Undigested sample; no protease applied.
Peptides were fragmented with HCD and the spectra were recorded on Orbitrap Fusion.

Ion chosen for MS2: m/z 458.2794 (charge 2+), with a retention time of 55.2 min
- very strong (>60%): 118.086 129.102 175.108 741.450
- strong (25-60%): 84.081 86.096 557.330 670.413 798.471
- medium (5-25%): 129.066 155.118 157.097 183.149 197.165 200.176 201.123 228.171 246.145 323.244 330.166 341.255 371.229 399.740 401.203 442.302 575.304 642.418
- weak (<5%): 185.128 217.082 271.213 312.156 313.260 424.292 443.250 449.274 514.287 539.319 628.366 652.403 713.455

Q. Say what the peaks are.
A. 118.086: y1 +V; 175.108: y2 +G; 246.145: y3 +A; 575.304: y6 +TDI; 228.171: b2 +KV; 341.255: b3 +I; 442.302: b4 +T; 557.330: b5 +D; 670.413: b6 +I; 741.450: b7 +A; 371.229: b7++; 798.471: b8 +G; 399.740: b8++; 157.097: y2-H2O; 323.244: b3-H2O; 424.292: b4-H2O; 539.319: b5-H2O; 652.403: b6-H2O; 200.176: a2; 313.260: a3; 642.418: a6; 713.455: a7; 449.274: precursor-H2O++; 129.066: AG internal; 185.128: IA internal; 217.082: TD internal; 312.156: ITD-H2O internal; 330.166: ITD internal; 401.203: TDIA internal; 443.250: ITDI internal; 84.081: imm. K-NH3; 86.096: imm. L/I

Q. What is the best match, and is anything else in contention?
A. KVITDIAGV - confident, 99%